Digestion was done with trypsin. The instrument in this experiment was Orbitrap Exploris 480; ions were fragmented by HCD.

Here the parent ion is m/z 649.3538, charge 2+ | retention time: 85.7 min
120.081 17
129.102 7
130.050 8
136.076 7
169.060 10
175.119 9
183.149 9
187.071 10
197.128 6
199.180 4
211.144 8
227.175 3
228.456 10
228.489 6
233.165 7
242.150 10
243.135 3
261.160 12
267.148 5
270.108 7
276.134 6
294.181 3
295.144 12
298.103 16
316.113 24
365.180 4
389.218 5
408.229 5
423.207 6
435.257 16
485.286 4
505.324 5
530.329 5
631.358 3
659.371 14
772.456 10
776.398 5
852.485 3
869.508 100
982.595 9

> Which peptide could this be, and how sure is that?
EGELPLEELLR - secure, 99%

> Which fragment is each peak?
869.508 y7, 316.113 b3, 435.257 y7++, 298.103 b3-H2O, 659.371 y5, 187.071 b2, 772.456 y6, 169.060 b2-H2O, 175.119 y1, 982.595 y8, 183.149 LP-CO internal, 211.144 LP internal, 530.329 y4, 199.180 LL-CO internal, 243.135 EL internal, 852.485 y7-NH3, 227.175 LL internal